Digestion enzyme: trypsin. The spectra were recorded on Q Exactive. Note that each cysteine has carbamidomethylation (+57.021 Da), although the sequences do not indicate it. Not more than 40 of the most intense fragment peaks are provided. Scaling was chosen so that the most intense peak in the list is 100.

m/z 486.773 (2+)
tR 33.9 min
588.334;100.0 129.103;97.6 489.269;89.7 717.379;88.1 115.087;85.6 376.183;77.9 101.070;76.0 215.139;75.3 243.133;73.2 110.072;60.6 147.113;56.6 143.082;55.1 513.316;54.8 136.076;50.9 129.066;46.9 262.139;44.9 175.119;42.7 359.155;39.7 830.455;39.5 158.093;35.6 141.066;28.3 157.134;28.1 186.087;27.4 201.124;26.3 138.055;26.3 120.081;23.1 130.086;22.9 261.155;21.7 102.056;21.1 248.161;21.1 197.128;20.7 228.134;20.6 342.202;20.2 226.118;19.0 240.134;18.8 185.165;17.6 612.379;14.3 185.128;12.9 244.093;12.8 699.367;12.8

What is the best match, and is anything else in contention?
1. AALEVLNDK | 0.99

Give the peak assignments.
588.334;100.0[y5+] 129.103;97.6[y1-H2O+] 489.269;89.7[y4+] 717.379;88.1[y6+] 115.087;85.6[a2+] 376.183;77.9[y3+] 101.070;76.0[n/a] 215.139;75.3[LE-CO internal] 243.133;73.2[LE internal] 110.072;60.6[n/a] 147.113;56.6[y1+] 143.082;55.1[b2+] 513.316;54.8[n/a] 136.076;50.9[n/a] 129.066;46.9[n/a] 262.139;44.9[y2+] 175.119;42.7[n/a] 359.155;39.7[y3-NH3+] 830.455;39.5[y7+] 158.093;35.6[n/a] 141.066;28.3[n/a] 157.134;28.1[AL-CO internal] 186.087;27.4[n/a] 201.124;26.3[n/a] 138.055;26.3[n/a] 120.081;23.1[n/a] 130.086;22.9[y1-NH3+] 261.155;21.7[n/a] 102.056;21.1[imm E] 248.161;21.1[n/a] 197.128;20.7[n/a] 228.134;20.6[LN internal] 342.202;20.2[LEV internal] 226.118;19.0[n/a] 240.134;18.8[n/a] 185.165;17.6[n/a] 612.379;14.3[n/a] 185.128;12.9[AL internal] 244.093;12.8[n/a] 699.367;12.8[y6-H2O+]

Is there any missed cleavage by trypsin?
Missed cleavages: none.